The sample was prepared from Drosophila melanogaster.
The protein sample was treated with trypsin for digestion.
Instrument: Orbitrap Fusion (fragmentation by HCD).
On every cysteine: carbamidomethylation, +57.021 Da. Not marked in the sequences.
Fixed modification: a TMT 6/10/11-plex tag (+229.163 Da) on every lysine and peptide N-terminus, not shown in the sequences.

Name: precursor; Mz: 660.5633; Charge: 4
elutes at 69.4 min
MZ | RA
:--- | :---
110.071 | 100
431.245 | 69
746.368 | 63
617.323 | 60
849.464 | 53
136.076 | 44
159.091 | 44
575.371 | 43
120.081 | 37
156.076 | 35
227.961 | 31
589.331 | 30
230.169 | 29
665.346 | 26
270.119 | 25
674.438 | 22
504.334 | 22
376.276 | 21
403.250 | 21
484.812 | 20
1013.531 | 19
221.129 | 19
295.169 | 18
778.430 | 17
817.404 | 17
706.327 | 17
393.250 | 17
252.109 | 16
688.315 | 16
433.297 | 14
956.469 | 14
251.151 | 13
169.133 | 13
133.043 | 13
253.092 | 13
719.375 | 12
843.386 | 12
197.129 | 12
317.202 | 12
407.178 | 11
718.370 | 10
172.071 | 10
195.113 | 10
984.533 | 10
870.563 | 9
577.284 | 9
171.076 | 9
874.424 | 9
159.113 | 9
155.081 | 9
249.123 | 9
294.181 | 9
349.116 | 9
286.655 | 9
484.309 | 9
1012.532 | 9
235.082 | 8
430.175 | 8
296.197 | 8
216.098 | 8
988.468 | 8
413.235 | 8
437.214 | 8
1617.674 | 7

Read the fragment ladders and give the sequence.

The precursor appears at m/z 660.5633 with charge 4+; its neutral mass is 2638.224 Da.

Take water plus a proton (19.018) as the start and read the y series from the C-terminus:
y1 156.076: +137.058 = H
y2 270.119: +114.043 = N
y3 407.178: +137.059 = H
y5 577.284: +170.106 = a gap, perhaps A + V, or G + L/I
y6 706.327: +129.043 = E
y7 843.386: +137.059 = H
y8 956.469: +113.083 = L/I
Subtract the last y ion from the whole peptide (MH+): 1682.76 = residues not identified by this step

From a start of one proton (1.007), the b ions read from the N-terminal end:
b1 317.202: +316.195 = S with the terminal +229.16
b2 431.245: +114.043 = N
b3 617.323: +186.078 = W
b4 746.368: +129.045 = E
b5 817.404: +71.036 = A
b6 874.424: +57.020 = G
b7 988.468: +114.044 = N

From b 988.468, y 956.469 and the neutral mass: 695.30 = residues not identified by this step

Reading, N- to C-terminus: SNWEAGN[695.30 Da]LHE[170.106 Da]HNH (unresolved stretches are given as masses). Leu and Ile weigh the same, so both are written L.

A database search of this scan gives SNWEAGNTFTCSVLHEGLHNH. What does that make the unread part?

- TFTC(cam)SV: calculated 695.295, observed 695.30
- GL: calculated 170.106, observed 170.106
Peptide mass: 2638.219 Da (calculated).

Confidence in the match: 99%
Peak identities:
156.076,y(1)
270.119,y(2)
407.178,y(3)
577.284,y(5)
706.327,y(6)
843.386,y(7)
956.469,y(8)
317.202,b(1)
431.245,b(2)
617.323,b(3)
746.368,b(4)
817.404,b(5)
874.424,b(6)
988.468,b(7)
252.109,y(2)-H2O
253.092,y(2)-NH3
688.315,y(6)-H2O
413.235,b(2)-H2O
403.250,a(2)
589.331,a(3)
718.370,a(4)
172.071,internal GN
216.098,internal NT
221.129,internal TF-CO
249.123,internal TF
251.151,internal LH
349.116,internal TCS
430.175,internal NWE
437.214,internal LHEG
110.071,immonium H
120.081,immonium F
133.043,immonium C(cam)
159.091,immonium W
230.169,cleaved tag